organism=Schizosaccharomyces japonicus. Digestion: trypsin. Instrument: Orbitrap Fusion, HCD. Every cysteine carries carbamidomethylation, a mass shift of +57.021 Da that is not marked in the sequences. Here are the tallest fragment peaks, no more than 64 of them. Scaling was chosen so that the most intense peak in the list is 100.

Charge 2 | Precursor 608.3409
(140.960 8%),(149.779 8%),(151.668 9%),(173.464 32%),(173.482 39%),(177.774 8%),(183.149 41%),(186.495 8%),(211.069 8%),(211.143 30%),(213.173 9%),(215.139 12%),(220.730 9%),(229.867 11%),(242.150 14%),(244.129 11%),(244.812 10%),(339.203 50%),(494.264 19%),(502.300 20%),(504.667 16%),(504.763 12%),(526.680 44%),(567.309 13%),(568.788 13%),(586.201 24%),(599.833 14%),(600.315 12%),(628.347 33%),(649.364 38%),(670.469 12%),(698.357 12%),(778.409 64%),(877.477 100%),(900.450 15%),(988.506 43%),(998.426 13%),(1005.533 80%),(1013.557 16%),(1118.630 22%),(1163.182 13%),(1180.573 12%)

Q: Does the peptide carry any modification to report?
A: None.

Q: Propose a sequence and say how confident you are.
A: PLQVEFGQAVK
Est. probability: 0.99

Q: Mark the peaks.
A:
- a(2), 183.149
- b(2), 211.143
- LQ internal, 242.150
- b(3), 339.203
- y(9)-H2O^2, 494.264
- y(5), 502.300
- b(5), 567.309
- precursor-NH3^2, 599.833
- y(6), 649.364
- y(7), 778.409
- y(8), 877.477
- y(9)-NH3, 988.506
- y(9), 1005.533
- y(10), 1118.630

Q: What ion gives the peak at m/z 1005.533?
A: The signal at m/z 1005.533 is annotated y(9): the last 9 residues (QVEFGQAVK), charge 1+.

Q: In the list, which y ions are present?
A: y5, y6, y7, y8, y9 and y10.

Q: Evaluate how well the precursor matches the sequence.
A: Compared with the calculated m/z (608.3402), the error amounts to +1.1 ppm.